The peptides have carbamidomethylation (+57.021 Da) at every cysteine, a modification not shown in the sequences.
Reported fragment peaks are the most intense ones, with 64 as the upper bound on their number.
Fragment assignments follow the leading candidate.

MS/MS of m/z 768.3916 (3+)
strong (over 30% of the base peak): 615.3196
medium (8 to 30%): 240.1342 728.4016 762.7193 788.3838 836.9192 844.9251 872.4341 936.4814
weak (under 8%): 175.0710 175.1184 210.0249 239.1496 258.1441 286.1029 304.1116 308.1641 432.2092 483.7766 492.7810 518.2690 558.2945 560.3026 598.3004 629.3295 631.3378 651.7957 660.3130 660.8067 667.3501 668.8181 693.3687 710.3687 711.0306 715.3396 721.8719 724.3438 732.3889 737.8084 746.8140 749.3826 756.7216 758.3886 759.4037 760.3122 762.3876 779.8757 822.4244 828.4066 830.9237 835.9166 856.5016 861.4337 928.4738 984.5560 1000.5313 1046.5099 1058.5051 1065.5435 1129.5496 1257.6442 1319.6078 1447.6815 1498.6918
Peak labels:
175.0710  b2+
175.1184  y1+
240.1342  int. EK-H2O
258.1441  int. EK
286.1029  b3-H2O+
304.1116  b3+
308.1641  y6++
432.2092  b4+
483.7766  y9-H2O++
492.7810  y9++
518.2690  y5+
560.3026  b5+
598.3004  y6-NH3+
615.3196  y6+
629.3295  y12++
631.3378  b6+
651.7957  b13-NH3++
660.3130  b13++
693.3687  y13++
710.3687  y20+++
715.3396  b14-H2O++
721.8719  y14++
724.3438  b14++
728.4016  y7+
732.3889  b7+
762.3876  parent-H2O+++
762.7193  parent-NH3+++
779.8757  b15-NH3++
788.3838  b15++
828.4066  y16-NH3++
835.9166  b16-H2O++
836.9192  y16++
844.9251  b16++
856.5016  y8+
861.4337  b8+
872.4341  y17++
936.4814  y18++
984.5560  y9+
1000.5313  y19++
1046.5099  b10+
1257.6442  y12+
1319.6078  b13+
1447.6815  b14+
Call: SSEKKATEGQGSEQKIPGATNR - 99%
Chemical formula: C93H159N31O37; Monoisotopic mass: 2302.1513 Da; Intensity explained: 87%; Bond coverage: 15 of 21

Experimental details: Species listed for the study: Homo sapiens and Mus musculus. The sample was digested using trypsin. Acquired on Q Exactive.